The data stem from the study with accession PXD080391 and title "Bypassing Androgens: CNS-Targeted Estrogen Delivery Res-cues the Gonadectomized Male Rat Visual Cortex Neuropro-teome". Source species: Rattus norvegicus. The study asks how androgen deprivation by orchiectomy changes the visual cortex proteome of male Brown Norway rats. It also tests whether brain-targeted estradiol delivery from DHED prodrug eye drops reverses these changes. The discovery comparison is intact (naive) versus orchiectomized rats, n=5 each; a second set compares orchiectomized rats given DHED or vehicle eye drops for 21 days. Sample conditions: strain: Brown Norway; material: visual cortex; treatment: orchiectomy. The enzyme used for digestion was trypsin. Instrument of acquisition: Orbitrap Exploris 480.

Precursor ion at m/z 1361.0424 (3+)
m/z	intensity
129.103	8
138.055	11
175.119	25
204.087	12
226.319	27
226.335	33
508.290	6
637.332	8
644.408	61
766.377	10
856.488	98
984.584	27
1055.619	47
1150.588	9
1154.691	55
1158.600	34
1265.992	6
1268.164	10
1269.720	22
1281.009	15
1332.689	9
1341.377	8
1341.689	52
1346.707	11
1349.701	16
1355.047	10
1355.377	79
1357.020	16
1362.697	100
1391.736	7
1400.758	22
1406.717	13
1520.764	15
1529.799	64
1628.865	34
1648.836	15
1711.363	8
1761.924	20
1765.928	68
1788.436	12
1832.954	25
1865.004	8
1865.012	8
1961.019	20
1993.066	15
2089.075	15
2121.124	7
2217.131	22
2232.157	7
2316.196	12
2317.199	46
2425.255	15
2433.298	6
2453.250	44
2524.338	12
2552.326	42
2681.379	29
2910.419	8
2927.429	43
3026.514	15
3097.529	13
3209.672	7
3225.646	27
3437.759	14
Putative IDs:
1. KIHEEEVRELQEQLAQQQVHVEMDVAKPDLTAALR 0.99
Mods: none
Molecular formula: C175H290N52O58S
Mass error: -0.2 ppm
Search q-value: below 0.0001
Protein's organism: Rattus norvegicus
Neutral mass: 4080.105 Da
Order taken from the database: K1-E4, V7-E9, L10-Q11, P28-D29, L30-L34
Interpreted peaks:
856.488	y8
1355.377	prec-NH3+++
1765.928	y16
1529.799	y14
644.408	y6
1154.691	y11
1055.619	y10
2453.250	b20
2927.429	b24
2552.326	b21
1158.600	b19++
1628.865	y15
2681.379	b22
3225.646	b27
984.584	y9
175.119	y1
1832.954	b15
1400.758	y13
2217.131	b18
1269.720	y12
1761.924	b14
1961.019	b16
2089.075	b17
1520.764	b12
1993.066	y18
1648.836	b13
3026.514	b25
2425.255	a20
3437.759	b29
3097.529	b26
1406.717	b23++
2524.338	a21
2316.196	b19
1355.047	prec-H2O+++
766.377	b6
1268.164	b21-NH3++
1332.689	b22-NH3++
1150.588	b9
2910.419	b24-NH3
1865.004	y17
637.332	b5
1391.736	b11
2232.157	y20-NH3
2121.124	y19
508.290	b4
2433.298	y22